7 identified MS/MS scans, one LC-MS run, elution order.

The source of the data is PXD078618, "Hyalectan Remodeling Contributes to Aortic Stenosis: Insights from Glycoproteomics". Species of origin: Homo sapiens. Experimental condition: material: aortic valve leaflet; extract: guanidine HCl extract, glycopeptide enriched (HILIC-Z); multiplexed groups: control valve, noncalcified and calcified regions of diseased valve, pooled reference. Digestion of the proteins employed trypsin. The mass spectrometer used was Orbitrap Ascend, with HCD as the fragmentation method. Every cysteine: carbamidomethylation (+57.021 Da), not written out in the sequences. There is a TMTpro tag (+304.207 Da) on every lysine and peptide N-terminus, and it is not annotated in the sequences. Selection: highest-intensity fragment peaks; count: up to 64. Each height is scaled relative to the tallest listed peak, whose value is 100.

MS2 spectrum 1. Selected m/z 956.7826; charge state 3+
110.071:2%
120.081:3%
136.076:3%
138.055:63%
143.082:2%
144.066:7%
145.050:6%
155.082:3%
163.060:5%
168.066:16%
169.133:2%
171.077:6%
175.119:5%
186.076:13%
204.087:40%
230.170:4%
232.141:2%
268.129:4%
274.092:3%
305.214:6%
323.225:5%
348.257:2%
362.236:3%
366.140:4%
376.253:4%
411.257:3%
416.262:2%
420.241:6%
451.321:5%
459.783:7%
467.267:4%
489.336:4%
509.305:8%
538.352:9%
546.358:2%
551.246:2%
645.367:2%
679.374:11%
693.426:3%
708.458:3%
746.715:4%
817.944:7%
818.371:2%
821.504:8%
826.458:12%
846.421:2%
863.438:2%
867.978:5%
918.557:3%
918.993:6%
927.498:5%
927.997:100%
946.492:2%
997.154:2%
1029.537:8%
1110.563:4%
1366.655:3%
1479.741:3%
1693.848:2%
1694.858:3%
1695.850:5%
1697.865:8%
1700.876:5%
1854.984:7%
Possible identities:
1. ALGFEN[Glycan:HexNAc2Hex5]ATQALGR | probable
Calculated mass: 2867.3243 Da | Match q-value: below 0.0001 | Order not shown by the fragments: E5-A7, T8-Q9, A10-L11
Fragment assignments:
110.071:2% = unassigned
120.081:3% = Imm-F
136.076:3% = unassigned
138.055:63% = HexNAc fragment oxonium
143.082:2% = unassigned
144.066:7% = HexNAc fragment oxonium
145.050:6% = unassigned
155.082:3% = unassigned
163.060:5% = unassigned
168.066:16% = HexNAc-2H2O oxonium
169.133:2% = unassigned
171.077:6% = unassigned
175.119:5% = y1
186.076:13% = HexNAc-H2O oxonium
204.087:40% = HexNAc oxonium
230.170:4% = unassigned
232.141:2% = y2
268.129:4% = unassigned
274.092:3% = unassigned
305.214:6% = whole tag
323.225:5% = unassigned
348.257:2% = a1
362.236:3% = unassigned
366.140:4% = HexHexNAc oxonium
376.253:4% = b1
411.257:3% = unassigned
416.262:2% = y4
420.241:6% = unassigned
451.321:5% = unassigned
459.783:7% = unassigned
467.267:4% = unassigned
489.336:4% = b2
509.305:8% = unassigned
538.352:9% = unassigned
546.358:2% = b3
551.246:2% = unassigned
645.367:2% = y6
679.374:11% = unassigned
693.426:3% = b4
708.458:3% = unassigned
746.715:4% = unassigned
817.944:7% = unassigned
818.371:2% = unassigned
821.504:8% = unassigned
826.458:12% = Y0 2+
846.421:2% = unassigned
863.438:2% = unassigned
867.978:5% = unassigned
918.557:3% = unassigned
918.993:6% = unassigned
927.498:5% = unassigned
927.997:100% = Y1 2+
946.492:2% = unassigned
997.154:2% = unassigned
1029.537:8% = Y2 2+
1110.563:4% = Y3 2+
1366.655:3% = unassigned
1479.741:3% = unassigned
1693.848:2% = unassigned
1694.858:3% = unassigned
1695.850:5% = unassigned
1697.865:8% = unassigned
1700.876:5% = unassigned
1854.984:7% = Y1

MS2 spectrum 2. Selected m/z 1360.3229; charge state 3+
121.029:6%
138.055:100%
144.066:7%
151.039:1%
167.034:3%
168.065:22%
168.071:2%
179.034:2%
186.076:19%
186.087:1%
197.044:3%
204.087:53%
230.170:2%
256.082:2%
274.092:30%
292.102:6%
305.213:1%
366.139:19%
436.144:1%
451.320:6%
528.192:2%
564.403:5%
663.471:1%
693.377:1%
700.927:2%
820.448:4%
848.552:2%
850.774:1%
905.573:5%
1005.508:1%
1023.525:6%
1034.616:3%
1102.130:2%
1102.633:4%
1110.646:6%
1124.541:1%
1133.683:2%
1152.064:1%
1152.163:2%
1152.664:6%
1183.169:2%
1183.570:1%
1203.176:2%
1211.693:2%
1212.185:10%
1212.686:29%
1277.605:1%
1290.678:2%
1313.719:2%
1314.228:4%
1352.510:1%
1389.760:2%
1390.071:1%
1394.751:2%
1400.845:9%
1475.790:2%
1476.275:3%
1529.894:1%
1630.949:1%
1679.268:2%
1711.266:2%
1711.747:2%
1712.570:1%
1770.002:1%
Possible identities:
1. ANTTQPGIVEGGQVLK with an N-glycan of about 1858 Da, composition not settled, taking the precursor as the M+1 isotope peak | probable
Fragment assignments:
121.029:6% = unassigned
138.055:100% = HexNAc fragment oxonium
144.066:7% = HexNAc fragment oxonium
151.039:1% = unassigned
167.034:3% = unassigned
168.065:22% = HexNAc-2H2O oxonium
168.071:2% = unassigned
179.034:2% = unassigned
186.076:19% = HexNAc-H2O oxonium
186.087:1% = int(GQ)
197.044:3% = unassigned
204.087:53% = HexNAc oxonium
230.170:2% = unassigned
256.082:2% = unassigned
274.092:30% = unassigned
292.102:6% = unassigned
305.213:1% = whole tag
366.139:19% = HexHexNAc oxonium
436.144:1% = unassigned
451.320:6% = y1
528.192:2% = Hex2HexNAc oxonium
564.403:5% = y2
663.471:1% = y3
693.377:1% = unassigned
700.927:2% = y11 2+
820.448:4% = b5
848.552:2% = y5
850.774:1% = unassigned
905.573:5% = y6
1005.508:1% = unassigned
1023.525:6% = unassigned
1034.616:3% = y7
1102.130:2% = unassigned
1102.633:4% = unassigned
1110.646:6% = Y0 2+
1124.541:1% = unassigned
1133.683:2% = y8
1152.064:1% = unassigned
1152.163:2% = unassigned
1152.664:6% = unassigned
1183.169:2% = unassigned
1183.570:1% = unassigned
1203.176:2% = unassigned
1211.693:2% = unassigned
1212.185:10% = Y1 2+
1212.686:29% = Y1 2+ isotope
1277.605:1% = unassigned
1290.678:2% = unassigned
1313.719:2% = Y2 2+
1314.228:4% = Y2 2+ isotope
1352.510:1% = unassigned
1389.760:2% = unassigned
1390.071:1% = unassigned
1394.751:2% = Y3 2+
1400.845:9% = y11
1475.790:2% = Y4 2+
1476.275:3% = unassigned
1529.894:1% = unassigned
1630.949:1% = unassigned
1679.268:2% = unassigned
1711.266:2% = unassigned
1711.747:2% = unassigned
1712.570:1% = unassigned
1770.002:1% = unassigned

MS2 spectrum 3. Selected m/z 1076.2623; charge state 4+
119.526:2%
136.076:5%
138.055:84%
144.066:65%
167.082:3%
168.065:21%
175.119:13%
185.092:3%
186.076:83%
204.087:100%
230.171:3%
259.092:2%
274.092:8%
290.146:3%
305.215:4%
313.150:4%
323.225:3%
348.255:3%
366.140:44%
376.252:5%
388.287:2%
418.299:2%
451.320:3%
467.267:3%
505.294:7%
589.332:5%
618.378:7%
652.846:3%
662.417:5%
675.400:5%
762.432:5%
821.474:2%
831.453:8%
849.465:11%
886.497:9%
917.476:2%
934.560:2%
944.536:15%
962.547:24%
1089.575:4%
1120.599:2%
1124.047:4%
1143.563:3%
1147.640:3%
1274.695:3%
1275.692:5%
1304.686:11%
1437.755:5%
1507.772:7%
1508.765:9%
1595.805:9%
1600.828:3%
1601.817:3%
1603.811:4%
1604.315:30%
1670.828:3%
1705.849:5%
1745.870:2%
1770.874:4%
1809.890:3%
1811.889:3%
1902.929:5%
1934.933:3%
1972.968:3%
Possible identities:
1. AEIGSSLPSGAYYGSGTPSSFPTVSLVDR and O-linked sugar of composition HexNAc3Hex3 (+1095.397 Da), position not fixed by the fragments | probable
Fragment assignments:
119.526:2% = unassigned
136.076:5% = Imm-Y
138.055:84% = HexNAc fragment oxonium
144.066:65% = HexNAc fragment oxonium
167.082:3% = int(PS-H2O)
168.065:21% = HexNAc-2H2O oxonium
175.119:13% = y1
185.092:3% = int(PS)
186.076:83% = HexNAc-H2O oxonium
204.087:100% = HexNAc oxonium
230.171:3% = unassigned
259.092:2% = unassigned
274.092:8% = unassigned
290.146:3% = y2
305.215:4% = whole tag
313.150:4% = int(PSGA)
323.225:3% = unassigned
348.255:3% = a1
366.140:44% = HexHexNAc oxonium
376.252:5% = b1
388.287:2% = unassigned
418.299:2% = unassigned
451.320:3% = unassigned
467.267:3% = unassigned
505.294:7% = b2
589.332:5% = y5
618.378:7% = b3
652.846:3% = y12 2+
662.417:5% = unassigned
675.400:5% = b4
762.432:5% = b5
821.474:2% = a6
831.453:8% = b6-H2O
849.465:11% = b6
886.497:9% = y8
917.476:2% = unassigned
934.560:2% = a7
944.536:15% = b7-H2O
962.547:24% = b7
1089.575:4% = unassigned
1120.599:2% = y10
1124.047:4% = unassigned
1143.563:3% = unassigned
1147.640:3% = unassigned
1274.695:3% = b11
1275.692:5% = unassigned
1304.686:11% = y12
1437.755:5% = b12
1507.772:7% = unassigned
1508.765:9% = unassigned
1595.805:9% = unassigned
1600.828:3% = b13
1601.817:3% = unassigned
1603.811:4% = Y0 2+
1604.315:30% = unassigned
1670.828:3% = unassigned
1705.849:5% = unassigned
1745.870:2% = unassigned
1770.874:4% = unassigned
1809.890:3% = unassigned
1811.889:3% = unassigned
1902.929:5% = b17
1934.933:3% = unassigned
1972.968:3% = unassigned

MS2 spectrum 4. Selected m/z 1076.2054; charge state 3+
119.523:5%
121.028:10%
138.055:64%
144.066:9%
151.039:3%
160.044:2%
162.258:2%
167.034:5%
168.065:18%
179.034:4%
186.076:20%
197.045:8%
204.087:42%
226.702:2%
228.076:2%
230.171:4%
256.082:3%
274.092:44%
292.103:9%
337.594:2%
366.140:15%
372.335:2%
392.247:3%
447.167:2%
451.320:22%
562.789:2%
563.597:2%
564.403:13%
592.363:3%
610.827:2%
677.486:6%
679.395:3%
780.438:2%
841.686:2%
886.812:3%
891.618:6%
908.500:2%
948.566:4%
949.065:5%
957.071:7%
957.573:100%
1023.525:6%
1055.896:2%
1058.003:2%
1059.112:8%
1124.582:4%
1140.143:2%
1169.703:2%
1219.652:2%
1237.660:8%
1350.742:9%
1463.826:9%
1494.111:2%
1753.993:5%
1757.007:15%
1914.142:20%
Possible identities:
1. SSLSTQDTLLIK + O-linked sugar of composition HexNAc2Hex2NeuAc2 (+1312.455 Da) (site open) | probable
Fragment assignments:
119.523:5% = unassigned
121.028:10% = unassigned
138.055:64% = HexNAc fragment oxonium
144.066:9% = HexNAc fragment oxonium
151.039:3% = unassigned
160.044:2% = unassigned
162.258:2% = unassigned
167.034:5% = unassigned
168.065:18% = HexNAc-2H2O oxonium
179.034:4% = unassigned
186.076:20% = HexNAc-H2O oxonium
197.045:8% = unassigned
204.087:42% = HexNAc oxonium
226.702:2% = unassigned
228.076:2% = unassigned
230.171:4% = unassigned
256.082:3% = unassigned
274.092:44% = NeuAc-H2O oxonium
292.103:9% = NeuAc oxonium
337.594:2% = unassigned
366.140:15% = HexHexNAc oxonium
372.335:2% = unassigned
392.247:3% = b1
447.167:2% = unassigned
451.320:22% = y1
562.789:2% = unassigned
563.597:2% = unassigned
564.403:13% = y2
592.363:3% = b3
610.827:2% = unassigned
677.486:6% = y3
679.395:3% = b4
780.438:2% = b5
841.686:2% = unassigned
886.812:3% = unassigned
891.618:6% = y5
908.500:2% = b6
948.566:4% = unassigned
949.065:5% = unassigned
957.071:7% = unassigned
957.573:100% = Y0 2+
1023.525:6% = b7
1055.896:2% = unassigned
1058.003:2% = unassigned
1059.112:8% = Y1 2+
1124.582:4% = b8
1140.143:2% = unassigned
1169.703:2% = unassigned
1219.652:2% = b9-H2O
1237.660:8% = b9
1350.742:9% = b10
1463.826:9% = b11
1494.111:2% = unassigned
1753.993:5% = unassigned
1757.007:15% = unassigned
1914.142:20% = Y0

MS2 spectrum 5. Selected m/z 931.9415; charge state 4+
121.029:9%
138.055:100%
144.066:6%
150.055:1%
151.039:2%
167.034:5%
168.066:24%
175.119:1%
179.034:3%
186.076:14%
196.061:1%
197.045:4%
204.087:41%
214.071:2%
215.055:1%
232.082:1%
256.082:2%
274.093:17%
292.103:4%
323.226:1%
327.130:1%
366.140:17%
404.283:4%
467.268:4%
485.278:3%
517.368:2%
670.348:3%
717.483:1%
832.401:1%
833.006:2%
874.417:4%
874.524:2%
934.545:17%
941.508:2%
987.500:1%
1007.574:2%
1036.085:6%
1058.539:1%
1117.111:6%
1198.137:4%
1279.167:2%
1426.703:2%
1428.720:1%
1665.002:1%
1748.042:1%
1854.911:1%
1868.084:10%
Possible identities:
1. VITVQVAN[Glycan:HexNAc4Hex5Fuc1NeuAc1]FTLR | probable
Calculated mass: 3723.7295 Da | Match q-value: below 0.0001 | Order not shown by the fragments: T3-V4, Q5-L11
Fragment assignments:
121.029:9% = unassigned
138.055:100% = HexNAc fragment oxonium
144.066:6% = HexNAc fragment oxonium
150.055:1% = unassigned
151.039:2% = unassigned
167.034:5% = unassigned
168.066:24% = HexNAc-2H2O oxonium
175.119:1% = y1
179.034:3% = unassigned
186.076:14% = HexNAc-H2O oxonium
196.061:1% = unassigned
197.045:4% = unassigned
204.087:41% = HexNAc oxonium
214.071:2% = unassigned
215.055:1% = unassigned
232.082:1% = unassigned
256.082:2% = unassigned
274.093:17% = NeuAc-H2O oxonium
292.103:4% = NeuAc oxonium
323.226:1% = unassigned
327.130:1% = unassigned
366.140:17% = HexHexNAc oxonium
404.283:4% = b1
467.268:4% = unassigned
485.278:3% = unassigned
517.368:2% = b2
670.348:3% = unassigned
717.483:1% = b4
832.401:1% = unassigned
833.006:2% = Y0 2+
874.417:4% = unassigned
874.524:2% = unassigned
934.545:17% = Y1 2+
941.508:2% = unassigned
987.500:1% = unassigned
1007.574:2% = Y1+Fuc 2+
1036.085:6% = Y2 2+
1058.539:1% = unassigned
1117.111:6% = Y3 2+
1198.137:4% = Y4 2+
1279.167:2% = Y5 2+
1426.703:2% = unassigned
1428.720:1% = unassigned
1665.002:1% = Y0
1748.042:1% = unassigned
1854.911:1% = unassigned
1868.084:10% = Y1

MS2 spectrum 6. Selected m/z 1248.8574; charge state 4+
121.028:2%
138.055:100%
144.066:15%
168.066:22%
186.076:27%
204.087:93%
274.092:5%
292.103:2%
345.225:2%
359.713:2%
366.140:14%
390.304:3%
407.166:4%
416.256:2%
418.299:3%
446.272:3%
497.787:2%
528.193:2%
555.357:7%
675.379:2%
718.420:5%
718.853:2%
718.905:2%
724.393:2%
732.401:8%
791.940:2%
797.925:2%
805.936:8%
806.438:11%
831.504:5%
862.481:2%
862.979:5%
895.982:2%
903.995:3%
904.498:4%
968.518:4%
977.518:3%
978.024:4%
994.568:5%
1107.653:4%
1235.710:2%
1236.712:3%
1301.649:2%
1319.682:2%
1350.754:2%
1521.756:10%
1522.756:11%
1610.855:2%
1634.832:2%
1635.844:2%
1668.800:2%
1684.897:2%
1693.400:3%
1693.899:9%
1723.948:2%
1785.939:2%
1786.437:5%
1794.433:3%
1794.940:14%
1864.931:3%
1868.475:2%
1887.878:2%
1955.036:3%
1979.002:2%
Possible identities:
1. NFRNVDSNLANLIM[Oxidation]NEIVDNGTAVK carrying about 1607 Da of N-glycan of unsettled composition | probable
Fragment assignments:
121.028:2% = unassigned
138.055:100% = HexNAc fragment oxonium
144.066:15% = HexNAc fragment oxonium
168.066:22% = HexNAc-2H2O oxonium
186.076:27% = HexNAc-H2O oxonium
204.087:93% = HexNAc oxonium
274.092:5% = unassigned
292.103:2% = unassigned
345.225:2% = unassigned
359.713:2% = unassigned
366.140:14% = HexHexNAc oxonium
390.304:3% = unassigned
407.166:4% = unassigned
416.256:2% = unassigned
418.299:3% = unassigned
446.272:3% = unassigned
497.787:2% = unassigned
528.193:2% = Hex2HexNAc oxonium
555.357:7% = unassigned
675.379:2% = y10 2+
718.420:5% = unassigned
718.853:2% = unassigned
718.905:2% = unassigned
724.393:2% = unassigned
732.401:8% = y11 2+
791.940:2% = unassigned
797.925:2% = unassigned
805.936:8% = y12 2+
806.438:11% = y12 2+ isotope
831.504:5% = unassigned
862.481:2% = y13 2+
862.979:5% = unassigned
895.982:2% = unassigned
903.995:3% = unassigned
904.498:4% = unassigned
968.518:4% = unassigned
977.518:3% = unassigned
978.024:4% = unassigned
994.568:5% = unassigned
1107.653:4% = y8
1235.710:2% = unassigned
1236.712:3% = unassigned
1301.649:2% = unassigned
1319.682:2% = unassigned
1350.754:2% = unassigned
1521.756:10% = unassigned
1522.756:11% = unassigned
1610.855:2% = y12
1634.832:2% = unassigned
1635.844:2% = unassigned
1668.800:2% = unassigned
1684.897:2% = unassigned
1693.400:3% = Y0 2+
1693.899:9% = Y0 2+ isotope
1723.948:2% = y13
1785.939:2% = unassigned
1786.437:5% = unassigned
1794.433:3% = unassigned
1794.940:14% = Y1 2+
1864.931:3% = unassigned
1868.475:2% = unassigned
1887.878:2% = unassigned
1955.036:3% = unassigned
1979.002:2% = unassigned

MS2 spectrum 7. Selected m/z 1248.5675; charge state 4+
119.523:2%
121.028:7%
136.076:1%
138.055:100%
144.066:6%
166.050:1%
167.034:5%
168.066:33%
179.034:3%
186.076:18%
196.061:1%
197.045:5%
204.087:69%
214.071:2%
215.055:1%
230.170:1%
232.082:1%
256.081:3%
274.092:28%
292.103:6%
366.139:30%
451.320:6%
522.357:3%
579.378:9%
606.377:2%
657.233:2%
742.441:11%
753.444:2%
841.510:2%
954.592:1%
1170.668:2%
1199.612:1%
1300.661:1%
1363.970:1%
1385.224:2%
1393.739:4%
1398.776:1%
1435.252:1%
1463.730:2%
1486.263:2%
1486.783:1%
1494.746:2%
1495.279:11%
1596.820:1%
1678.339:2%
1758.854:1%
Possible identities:
1. SLTFN[Glycan:HexNAc4Hex5NeuAc2]ETYQDISELVYGAK | probable
Calculated mass: 4990.2396 Da | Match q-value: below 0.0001 | Order not shown by the fragments: S1-T3, N5-Q9, D10-I11, S12-E13
Fragment assignments:
119.523:2% = unassigned
121.028:7% = unassigned
136.076:1% = Imm-Y
138.055:100% = HexNAc fragment oxonium
144.066:6% = HexNAc fragment oxonium
166.050:1% = unassigned
167.034:5% = unassigned
168.066:33% = HexNAc-2H2O oxonium
179.034:3% = unassigned
186.076:18% = HexNAc-H2O oxonium
196.061:1% = unassigned
197.045:5% = unassigned
204.087:69% = HexNAc oxonium
214.071:2% = unassigned
215.055:1% = unassigned
230.170:1% = unassigned
232.082:1% = unassigned
256.081:3% = unassigned
274.092:28% = NeuAc-H2O oxonium
292.103:6% = NeuAc oxonium
366.139:30% = HexHexNAc oxonium
451.320:6% = y1
522.357:3% = y2
579.378:9% = y3
606.377:2% = b3
657.233:2% = HexHexNAcNeuAc oxonium
742.441:11% = y4
753.444:2% = b4
841.510:2% = y5
954.592:1% = y6
1170.668:2% = y8
1199.612:1% = unassigned
1300.661:1% = unassigned
1363.970:1% = unassigned
1385.224:2% = unassigned
1393.739:4% = Y0 2+
1398.776:1% = y10
1435.252:1% = unassigned
1463.730:2% = unassigned
1486.263:2% = unassigned
1486.783:1% = unassigned
1494.746:2% = unassigned
1495.279:11% = Y1 2+
1596.820:1% = Y2 2+
1678.339:2% = unassigned
1758.854:1% = unassigned